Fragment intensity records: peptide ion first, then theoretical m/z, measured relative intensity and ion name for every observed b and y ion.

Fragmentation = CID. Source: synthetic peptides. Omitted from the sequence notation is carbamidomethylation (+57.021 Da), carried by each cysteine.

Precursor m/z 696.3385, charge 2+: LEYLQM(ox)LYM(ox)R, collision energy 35
243.134 = 13.8 "b2",
322.154 = 9.0 "y2",
373.172 = 1.1 "y5++",
406.197 = 21.6 "b3",
437.202 = 11.1 "y6++",
485.218 = 31.4 "y3",
493.744 = 5.6 "y7++",
519.281 = 12.1 "b4",
575.275 = 100.0 "y8++",
598.302 = 21.2 "y4",
639.797 = 7.3 "y9++",
647.340 = 13.3 "b5",
745.337 = 34.3 "y5",
794.375 = 8.2 "b6",
873.396 = 64.1 "y6",
907.459 = 17.1 "b7",
986.480 = 27.4 "y7",
1070.523 = 10.4 "b8",
1149.543 = 30.6 "y8",
1217.558 = 11.8 "b9",
1278.586 = 0.7 "y9"

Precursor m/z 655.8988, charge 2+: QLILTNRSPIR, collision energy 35
242.150 = 20.2 "b2",
288.203 = 2.0 "y2",
314.698 = 2.5 "y5++",
355.234 = 38.8 "b3",
385.256 = 32.0 "y3",
420.259 = 1.1 "b7++",
422.243 = 7.7 "y7++",
468.318 = 7.9 "b4",
472.288 = 60.4 "y4",
478.785 = 15.1 "y8++",
512.301 = 4.3 "b9++",
535.327 = 15.0 "y9++",
568.843 = 11.0 "b10++",
569.366 = 9.6 "b5",
591.870 = 12.4 "y10++",
628.389 = 25.5 "y5",
683.409 = 8.5 "b6",
742.432 = 6.8 "y6",
839.510 = 27.2 "b7",
843.480 = 12.0 "y7",
926.542 = 21.4 "b8",
956.564 = 13.2 "y8",
1023.595 = 4.0 "b9",
1069.648 = 17.5 "y9",
1136.679 = 100.0 "b10",
1182.732 = 1.7 "y10"

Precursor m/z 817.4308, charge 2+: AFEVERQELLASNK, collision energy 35
261.156 = 8.0 "y2",
348.155 = 27.1 "b3",
348.188 = 27.1 "y3",
419.225 = 35.5 "y4",
447.224 = 2.4 "b4",
495.238 = 3.8 "b8++",
529.801 = 9.4 "y9++",
532.309 = 25.5 "y5",
551.780 = 6.8 "b9++",
576.266 = 3.7 "b5",
594.323 = 3.3 "y10++",
608.322 = 6.0 "b10++",
643.841 = 25.7 "b11++",
643.857 = 25.7 "y11++",
645.393 = 30.4 "y6",
687.357 = 2.6 "b12++",
708.378 = 10.7 "y12++",
732.367 = 14.6 "b6",
774.436 = 9.8 "y7",
781.912 = 3.2 "y13++",
860.426 = 9.8 "b7",
902.494 = 6.9 "y8",
989.469 = 56.3 "b8",
1058.595 = 18.1 "y9",
1102.553 = 66.5 "b9",
1187.638 = 16.7 "y10",
1215.637 = 98.7 "b10",
1286.674 = 100.0 "b11",
1286.706 = 100.0 "y11",
1373.706 = 38.5 "b12",
1415.749 = 3.1 "y12",
1487.749 = 20.9 "b13"

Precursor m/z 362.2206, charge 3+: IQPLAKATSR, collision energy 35
131.579 = 2.9 "y2++",
175.119 = 0.4 "y1",
182.103 = 0.1 "y3++",
217.622 = 0.4 "y4++",
242.150 = 21.1 "b2",
262.151 = 0.3 "y2",
281.669 = 0.5 "y5++",
326.213 = 0.7 "b6++",
339.203 = 0.4 "b3",
363.199 = 0.1 "y3",
373.730 = 0.6 "y7++",
412.255 = 0.2 "b8++",
422.256 = 100.0 "y8++",
434.236 = 1.7 "y4",
452.287 = 0.2 "b4",
455.771 = 1.8 "b9++",
486.285 = 4.1 "y9++",
523.324 = 0.5 "b5",
562.331 = 0.3 "y5",
633.368 = 0.8 "y6",
651.419 = 0.1 "b6",
722.456 = 0.1 "b7",
746.452 = 0.1 "y7",
843.505 = 0.1 "y8"

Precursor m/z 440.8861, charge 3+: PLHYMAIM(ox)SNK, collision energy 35
131.081 = 0.5 "y2++",
147.113 = 1.1 "y1",
211.144 = 13.6 "b2",
248.115 = 3.7 "y4++",
256.137 = 7.3 "b4++",
261.156 = 4.6 "y2",
304.657 = 34.1 "y5++",
321.657 = 40.2 "b5++",
340.176 = 14.0 "y6++",
348.188 = 48.0 "y3",
348.203 = 48.0 "b3",
357.176 = 49.0 "b6++",
405.696 = 8.3 "y7++",
413.718 = 25.7 "b7++",
487.228 = 28.1 "y8++",
487.235 = 28.1 "b8++",
495.223 = 100.0 "y4",
511.266 = 39.0 "b4",
530.751 = 5.6 "b9++",
555.757 = 10.1 "y9++",
608.307 = 51.5 "y5",
612.299 = 10.0 "y10++",
642.307 = 17.5 "b5",
679.344 = 84.6 "y6",
713.344 = 71.4 "b6",
810.385 = 6.9 "y7",
826.428 = 7.0 "b7",
973.448 = 3.0 "y8",
973.463 = 3.0 "b8"

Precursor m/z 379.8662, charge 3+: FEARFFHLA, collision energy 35
203.139 = 4.3 "y2",
244.137 = 0.1 "y4++",
252.632 = 1.0 "b4++",
277.118 = 13.6 "b2",
317.671 = 0.2 "y5++",
326.166 = 0.2 "b5++",
340.198 = 0.4 "y3",
348.155 = 0.3 "b3",
395.722 = 1.9 "y6++",
399.700 = 0.1 "b6++",
431.240 = 100.0 "y7++",
468.230 = 23.1 "b7++",
487.266 = 6.9 "y4",
495.761 = 41.1 "y8++",
504.257 = 0.3 "b4",
524.772 = 8.1 "b8++",
634.335 = 0.5 "y5",
651.325 = 0.2 "b5",
790.436 = 0.1 "y6",
798.393 = 0.7 "b6",
935.452 = 0.1 "b7"

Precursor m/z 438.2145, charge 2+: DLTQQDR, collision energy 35
175.119 = 27.2 "y1",
229.118 = 35.7 "b2",
273.635 = 12.2 "y4++",
290.146 = 15.5 "y2",
324.159 = 64.2 "y5++",
330.166 = 27.9 "b3",
380.701 = 8.5 "y6++",
418.204 = 70.2 "y3",
458.225 = 9.4 "b4",
546.263 = 38.4 "y4",
586.283 = 13.2 "b5",
647.311 = 100.0 "y5",
701.310 = 22.4 "b6"

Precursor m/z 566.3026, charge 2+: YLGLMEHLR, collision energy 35
175.119 = 8.7 "y1",
277.155 = 14.8 "b2",
288.203 = 10.3 "y2",
334.176 = 24.7 "b3",
343.176 = 3.7 "y5++",
399.718 = 4.0 "y6++",
425.262 = 11.5 "y3",
428.229 = 64.9 "y7++",
447.260 = 8.1 "b4",
479.247 = 3.8 "b8++",
484.771 = 22.0 "y8++",
554.305 = 36.3 "y4",
578.301 = 4.3 "b5",
685.345 = 52.5 "y5",
707.343 = 4.1 "b6",
798.429 = 9.9 "y6",
844.402 = 11.3 "b7",
855.451 = 100.0 "y7",
957.486 = 10.6 "b8",
968.535 = 9.5 "y8"

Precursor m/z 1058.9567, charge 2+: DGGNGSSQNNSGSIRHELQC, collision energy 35
307.107 = 0.3 "y2",
420.191 = 2.0 "y3",
488.174 = 0.4 "b6",
549.234 = 0.7 "y4",
575.206 = 0.5 "b7",
686.293 = 6.8 "y5",
703.264 = 1.4 "b8",
716.314 = 0.4 "b15++",
771.858 = 0.7 "y13++",
784.843 = 2.4 "b16++",
815.374 = 6.6 "y14++",
817.307 = 1.8 "b9",
842.394 = 23.8 "y6",
849.365 = 13.5 "b17++",
858.890 = 3.1 "y15++",
887.400 = 11.5 "y16++",
905.907 = 19.1 "b18++",
931.350 = 2.5 "b10",
944.422 = 5.8 "y17++",
955.478 = 10.4 "y7",
969.936 = 42.4 "b19++",
972.932 = 10.7 "y18++",
1001.443 = 100.0 "y19++",
1018.382 = 4.7 "b11",
1042.510 = 13.9 "y8",
1075.404 = 0.1 "b12",
1099.531 = 10.2 "y9",
1162.436 = 0.3 "b13",
1186.563 = 11.0 "y10",
1275.520 = 2.0 "b14",
1300.606 = 7.5 "y11",
1414.649 = 9.4 "y12",
1431.621 = 9.6 "b15",
1542.708 = 2.2 "y13",
1568.680 = 4.8 "b16",
1629.740 = 2.8 "y14",
1697.722 = 3.7 "b17",
1716.772 = 0.6 "y15",
1773.793 = 0.6 "y16",
1810.806 = 3.5 "b18"

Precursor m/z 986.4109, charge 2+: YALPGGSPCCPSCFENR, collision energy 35
289.162 = 0.3 "y2",
348.192 = 0.2 "b3",
418.204 = 0.6 "y3",
445.245 = 0.1 "b4",
502.266 = 0.3 "b5",
535.213 = 0.1 "y8++",
559.287 = 0.5 "b6",
565.273 = 1.0 "y4",
615.228 = 0.1 "y9++",
646.320 = 2.3 "b7",
663.755 = 1.7 "y10++",
707.271 = 0.4 "y11++",
725.304 = 1.1 "y5",
735.782 = 0.4 "y12++",
743.372 = 0.1 "b8",
764.292 = 0.4 "y13++",
812.819 = 100.0 "y14++",
869.361 = 19.8 "y15++",
903.403 = 1.0 "b9",
904.879 = 0.3 "y16++",
909.388 = 6.5 "y7",
1063.434 = 2.4 "b10",
1069.419 = 2.4 "y8",
1160.486 = 0.1 "b11",
1229.450 = 0.7 "y9",
1247.518 = 0.4 "b12",
1326.502 = 14.5 "y10",
1407.549 = 0.6 "b13",
1413.534 = 2.0 "y11",
1470.556 = 1.3 "y12",
1527.577 = 1.0 "y13",
1554.617 = 0.5 "b14",
1624.630 = 4.4 "y14",
1683.660 = 0.5 "b15",
1737.714 = 0.1 "y15",
1797.703 = 0.6 "b16"

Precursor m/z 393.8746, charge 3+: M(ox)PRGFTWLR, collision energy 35
144.605 = 0.4 "y2++",
175.119 = 7.8 "y1",
201.102 = 5.4 "b3++",
229.613 = 24.6 "b4++",
237.645 = 17.0 "y3++",
245.095 = 0.6 "b2",
288.169 = 100.0 "y4++",
288.203 = 100.0 "y2",
361.703 = 1.9 "y5++",
401.197 = 2.4 "b3",
446.710 = 14.8 "b7++",
458.218 = 2.7 "b4",
468.264 = 4.2 "y7++",
474.282 = 87.2 "y3",
503.252 = 2.3 "b8++",
516.791 = 46.6 "y8++",
575.330 = 33.5 "y4",
605.286 = 27.1 "b5",
706.334 = 13.3 "b6",
722.398 = 0.3 "y5",
779.420 = 0.5 "y6",
892.413 = 0.7 "b7"

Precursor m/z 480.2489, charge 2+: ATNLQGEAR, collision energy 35
173.092 = 8.0 "b2",
175.119 = 9.3 "y1",
216.614 = 0.5 "y4++",
246.156 = 17.8 "y2",
280.643 = 0.5 "y5++",
287.135 = 19.9 "b3",
337.185 = 0.7 "y6++",
375.199 = 8.5 "y3",
394.206 = 41.7 "y7++",
400.219 = 47.3 "b4",
432.220 = 100.0 "y4",
444.730 = 13.8 "y8++",
528.278 = 36.4 "b5",
560.279 = 83.9 "y5",
585.299 = 4.0 "b6",
673.363 = 27.8 "y6",
714.342 = 8.4 "b7",
785.379 = 6.3 "b8",
787.406 = 33.6 "y7",
888.453 = 0.4 "y8"

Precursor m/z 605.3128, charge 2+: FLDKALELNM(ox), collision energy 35
261.160 = 10.9 "b2",
280.096 = 49.7 "y2",
376.187 = 17.0 "b3",
393.180 = 59.4 "y3",
465.768 = 0.2 "b8++",
475.237 = 1.1 "y8++",
504.282 = 41.1 "b4",
522.223 = 61.4 "y4",
575.319 = 13.0 "b5",
635.307 = 12.2 "y5",
688.403 = 100.0 "b6",
706.344 = 7.8 "y6",
817.445 = 87.8 "b7",
834.439 = 5.2 "y7",
930.529 = 83.9 "b8",
949.466 = 36.0 "y8",
1044.572 = 34.8 "b9",
1062.550 = 0.9 "y9"